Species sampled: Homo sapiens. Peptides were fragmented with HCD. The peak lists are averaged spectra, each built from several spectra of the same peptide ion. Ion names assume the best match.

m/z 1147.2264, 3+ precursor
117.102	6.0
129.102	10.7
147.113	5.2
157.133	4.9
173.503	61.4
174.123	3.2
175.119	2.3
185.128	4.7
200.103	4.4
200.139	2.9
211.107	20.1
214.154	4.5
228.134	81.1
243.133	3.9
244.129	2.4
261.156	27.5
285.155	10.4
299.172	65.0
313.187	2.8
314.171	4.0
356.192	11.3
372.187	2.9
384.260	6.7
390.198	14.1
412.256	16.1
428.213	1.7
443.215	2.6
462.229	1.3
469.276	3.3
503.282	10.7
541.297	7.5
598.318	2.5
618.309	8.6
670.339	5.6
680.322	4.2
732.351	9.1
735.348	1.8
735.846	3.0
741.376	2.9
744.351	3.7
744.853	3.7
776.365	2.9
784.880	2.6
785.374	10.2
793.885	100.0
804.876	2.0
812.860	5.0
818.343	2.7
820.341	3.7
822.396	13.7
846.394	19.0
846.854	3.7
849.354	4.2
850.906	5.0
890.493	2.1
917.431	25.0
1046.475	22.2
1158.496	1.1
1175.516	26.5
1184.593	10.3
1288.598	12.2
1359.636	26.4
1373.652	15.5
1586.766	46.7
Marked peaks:
- y1, 147.113
- y2, 261.156
- y3, 390.198
- y4, 503.282
- y5, 618.309
- y6, 732.351
- y7, 846.394
- y8, 917.431
- y9, 1046.475
- y10, 1175.516
- y11, 1288.598
- y12, 1359.636
- y12++, 680.322
- y13++, 744.351
- y14, 1586.766
- y14++, 793.885
- y1-H2O, 129.102
- y2-NH3, 244.129
- y3-H2O, 372.187
- y10-NH3, 1158.496
- y13-H2O++, 735.348
- y14-H2O++, 784.880
- y14-NH3++, 785.374
- int. LA-CO, 157.133
- int. LA, 185.128
- int. QA, 200.103
- int. LN-CO, 200.139
- int. LN, 228.134
- int. EL, 243.133
- int. VQA, 299.172
- int. QAL, 313.187
- int. ALE, 314.171
- int. VQAL, 412.256
- int. ALEE, 443.215
- y13-H2O++ iso1, 735.846
- y13++ iso1, 744.853
Top hit: STM[+15.9949]QELNSRLASYLDKVQALEEANNDLENK
Assignment confidence: 0.99
Taxon: Homo sapiens; Residues the ladder does not order: S1-K16